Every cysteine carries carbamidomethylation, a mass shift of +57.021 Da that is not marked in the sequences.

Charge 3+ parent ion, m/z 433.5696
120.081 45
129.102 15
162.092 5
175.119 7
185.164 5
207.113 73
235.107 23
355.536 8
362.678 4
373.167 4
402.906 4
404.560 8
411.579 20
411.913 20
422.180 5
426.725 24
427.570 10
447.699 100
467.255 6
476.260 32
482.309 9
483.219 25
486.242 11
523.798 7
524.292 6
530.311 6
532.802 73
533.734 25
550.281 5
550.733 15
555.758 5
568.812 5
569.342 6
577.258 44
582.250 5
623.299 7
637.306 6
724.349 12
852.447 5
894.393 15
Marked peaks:
- 175.119: y1 +R
- 486.242: y4 +SSH
- 623.299: y5 +H
- 724.349: y6 +T
- 362.678: y6(2+)
- 852.447: y7 +K
- 426.725: y7(2+)
- 476.260: y8(2+) +V
- 532.802: y9(2+) +L
- 355.536: y9(3+)
- 404.560: y10(3+) +F
- 235.107: b2 +SF
- 467.255: y8-18(2+)
- 523.798: y9-18(2+)
- 524.292: y9-17(2+)
- 207.113: a2
- 427.570: precursor-18(3+)
- 120.081: imm(F)
Top hit: SFLVKTHSSHR, probability 0.99
Formula: C57H91N19O16
Order not shown by the fragments: S8-H10

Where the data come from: Conditions of this sample: run type: standard. Fragmentation = HCD. Material: synthetic peptides.